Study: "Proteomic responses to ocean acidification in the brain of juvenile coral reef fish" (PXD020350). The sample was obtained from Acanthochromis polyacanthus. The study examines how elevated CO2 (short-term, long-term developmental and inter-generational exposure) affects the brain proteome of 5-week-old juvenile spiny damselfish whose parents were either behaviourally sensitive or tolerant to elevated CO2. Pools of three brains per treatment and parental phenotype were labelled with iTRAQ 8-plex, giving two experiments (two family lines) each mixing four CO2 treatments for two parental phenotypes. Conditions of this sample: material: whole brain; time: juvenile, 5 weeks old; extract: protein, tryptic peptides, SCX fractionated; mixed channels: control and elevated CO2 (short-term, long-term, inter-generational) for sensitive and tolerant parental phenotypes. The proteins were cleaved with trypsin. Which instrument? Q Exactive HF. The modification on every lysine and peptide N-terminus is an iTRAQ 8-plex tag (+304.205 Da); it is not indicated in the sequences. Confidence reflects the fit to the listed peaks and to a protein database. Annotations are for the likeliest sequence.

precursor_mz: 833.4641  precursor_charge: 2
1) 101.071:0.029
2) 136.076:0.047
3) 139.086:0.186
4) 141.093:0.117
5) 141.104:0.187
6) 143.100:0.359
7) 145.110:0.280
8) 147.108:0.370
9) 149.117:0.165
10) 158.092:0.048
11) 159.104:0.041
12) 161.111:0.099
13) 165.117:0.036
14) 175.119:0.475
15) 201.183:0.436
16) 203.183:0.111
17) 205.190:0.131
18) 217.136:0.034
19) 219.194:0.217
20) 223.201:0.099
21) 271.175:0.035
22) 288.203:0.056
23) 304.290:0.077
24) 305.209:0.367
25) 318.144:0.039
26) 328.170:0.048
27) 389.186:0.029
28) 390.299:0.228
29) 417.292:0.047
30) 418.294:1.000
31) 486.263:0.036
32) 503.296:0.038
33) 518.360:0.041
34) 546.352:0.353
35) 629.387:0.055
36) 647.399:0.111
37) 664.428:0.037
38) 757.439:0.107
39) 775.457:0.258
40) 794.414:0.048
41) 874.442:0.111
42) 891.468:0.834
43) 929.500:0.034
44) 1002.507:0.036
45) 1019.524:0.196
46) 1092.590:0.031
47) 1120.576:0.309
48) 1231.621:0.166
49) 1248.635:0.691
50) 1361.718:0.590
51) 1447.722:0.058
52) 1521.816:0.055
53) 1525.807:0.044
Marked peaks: y1 +R = 175.12 | y2 +L = 288.20 | y4 +NT = 503.30 | y7 +GYA = 794.41 | y8 +P = 891.47 | y9 +Q = 1019.52 | y10 +T = 1120.58 | y11 +Q = 1248.64 | b1 +I = 418.29 | b2 +Q = 546.35 | b3 +T = 647.40 | b4 +Q = 775.46 | b7 +PGY = 1092.59 | y1-NH3 = 158.09 | y2-NH3 = 271.18 | y4-NH3 = 486.26 | y8-NH3 = 874.44 | y9-NH3 = 1002.51 | y11-NH3 = 1231.62 | b3-H2O = 629.39 | b4-H2O = 757.44 | b10-NH3 = 1361.72 | a1 = 390.30 | a2 = 518.36 | int(PGY) = 318.14 | immonium Q = 101.07 | immonium Y = 136.08 | tag ion = 305.21
Rank 1: IQTQPGYANTLR
Posterior probability: 0.99
Monoisotopic mass: 1664.9153 Da | Mass error: -1.0 ppm | Explained intensity: 66% | Backbone bonds with an ion: 9 of 11 | Precursor neutral mass: 1664.914 Da